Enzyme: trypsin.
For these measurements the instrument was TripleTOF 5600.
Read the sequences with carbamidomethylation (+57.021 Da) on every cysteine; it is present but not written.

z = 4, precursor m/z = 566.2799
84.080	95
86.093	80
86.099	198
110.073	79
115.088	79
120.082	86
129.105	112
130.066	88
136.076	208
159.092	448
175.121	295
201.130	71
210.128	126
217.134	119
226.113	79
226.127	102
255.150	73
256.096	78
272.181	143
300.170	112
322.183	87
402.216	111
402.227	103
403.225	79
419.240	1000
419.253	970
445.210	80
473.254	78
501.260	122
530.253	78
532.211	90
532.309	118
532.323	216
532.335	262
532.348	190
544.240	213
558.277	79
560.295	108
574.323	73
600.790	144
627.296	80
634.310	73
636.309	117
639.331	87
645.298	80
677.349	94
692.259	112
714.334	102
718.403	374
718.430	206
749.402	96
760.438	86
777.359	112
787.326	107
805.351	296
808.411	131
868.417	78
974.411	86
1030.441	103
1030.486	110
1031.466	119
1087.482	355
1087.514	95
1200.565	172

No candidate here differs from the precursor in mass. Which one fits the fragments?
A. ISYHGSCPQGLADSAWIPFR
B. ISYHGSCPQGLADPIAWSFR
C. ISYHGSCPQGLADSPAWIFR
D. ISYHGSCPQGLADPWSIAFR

Candidate A. Matched b and y ions: 13 for A, 9 for B, 9 for C and 9 for D.

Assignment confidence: almost certain
Assigned peaks:
86.099: immonium L/I
110.073: immonium H
120.082: immonium F
136.076: immonium Y
159.092: immonium W
175.121: y1
210.128: y3++
300.170: int(WI)
322.183: y2
402.216: y3-NH3
419.240: y3
532.323: y4
544.240: b10++
558.277: b5
627.296: b6-H2O
645.298: b6
718.403: y5
787.326: b7-H2O
1030.441: b9
1031.466: y18++
1087.482: b10
1200.565: b11